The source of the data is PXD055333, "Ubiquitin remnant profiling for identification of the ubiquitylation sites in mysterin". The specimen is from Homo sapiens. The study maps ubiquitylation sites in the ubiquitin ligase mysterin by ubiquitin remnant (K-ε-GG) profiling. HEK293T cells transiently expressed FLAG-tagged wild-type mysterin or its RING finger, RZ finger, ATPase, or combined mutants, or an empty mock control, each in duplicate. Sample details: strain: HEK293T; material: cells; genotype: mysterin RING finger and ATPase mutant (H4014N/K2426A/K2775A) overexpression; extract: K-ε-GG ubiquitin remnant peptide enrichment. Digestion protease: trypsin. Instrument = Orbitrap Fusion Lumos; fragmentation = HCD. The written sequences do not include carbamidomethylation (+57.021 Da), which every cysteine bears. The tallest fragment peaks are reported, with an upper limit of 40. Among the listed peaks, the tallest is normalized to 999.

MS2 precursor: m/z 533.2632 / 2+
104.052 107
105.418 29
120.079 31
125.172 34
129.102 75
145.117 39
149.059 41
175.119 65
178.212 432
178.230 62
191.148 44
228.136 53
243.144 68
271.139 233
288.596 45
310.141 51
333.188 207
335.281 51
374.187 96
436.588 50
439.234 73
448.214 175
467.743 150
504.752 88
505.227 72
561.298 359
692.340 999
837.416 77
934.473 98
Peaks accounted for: 175.119 -> y1 +R, 333.188 -> y3 +SA, 448.214 -> y4 +D, 561.298 -> y5 +I, 692.340 -> y6 +M, 934.473 -> y7 +K(gg), 467.743 -> y7(2+), 374.187 -> b2 +MK(gg), 505.227 -> b3 +M, 104.052 -> immonium M
Shortlist: {"MK(gg)MIDSAR": "99%"}
Chemical formula: C42H76N14O14S2 | Intensity explained: 60% | Backbone bonds with an ion: 6 of 7 | From protein: DNA-dependent protein kinase catalytic subunit (PRKDC, P78527) | Residues: 3240-3247 | Neutral mass: 1064.512 Da | Residues the ladder does not order: S6-A7